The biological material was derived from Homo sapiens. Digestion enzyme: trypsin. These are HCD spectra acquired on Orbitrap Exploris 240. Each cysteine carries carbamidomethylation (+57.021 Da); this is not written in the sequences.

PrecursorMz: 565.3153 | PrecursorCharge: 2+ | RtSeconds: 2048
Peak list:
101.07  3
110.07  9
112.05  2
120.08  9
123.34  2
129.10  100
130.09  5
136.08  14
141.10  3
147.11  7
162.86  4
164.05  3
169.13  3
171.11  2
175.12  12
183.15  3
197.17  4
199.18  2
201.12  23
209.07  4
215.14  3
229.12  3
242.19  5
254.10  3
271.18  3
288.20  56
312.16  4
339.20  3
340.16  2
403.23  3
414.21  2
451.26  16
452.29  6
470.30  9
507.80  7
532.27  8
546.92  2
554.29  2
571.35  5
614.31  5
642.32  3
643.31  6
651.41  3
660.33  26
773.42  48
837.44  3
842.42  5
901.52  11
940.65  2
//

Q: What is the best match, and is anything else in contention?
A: DLKLQEDLR (firm, 99%)

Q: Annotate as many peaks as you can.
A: {"y(1)": 175.12, "y(2)": 288.20, "y(3)": 403.23, "y(4)": 532.27, "y(5)": 660.33, "y(6)": 773.42, "y(7)": 901.52, "y(7)^2+": 451.26, "y(8)^2+": 507.80, "b(2)": 229.12, "b(4)": 470.30, "b(7)": 842.42, "y(2)-NH3": 271.18, "y(5)-H2O": 642.32, "y(5)-NH3": 643.31, "b(3)-H2O": 339.20, "b(4)-H2O": 452.29, "a(2)": 201.12, "int(LK)": 242.19, "immonium Q": 101.07}

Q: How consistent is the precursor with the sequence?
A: The computed m/z is 565.3142; the error is therefore +1.9 ppm.

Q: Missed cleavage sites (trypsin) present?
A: The chain stayed uncut after K3, which makes 1.

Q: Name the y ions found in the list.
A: y1, y2, y3, y4, y5, y6, y7 and y8.

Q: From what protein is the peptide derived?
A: Nucleolar pre-ribosomal-associated protein 1 (URB1, O60287), residues 1991 to 1999.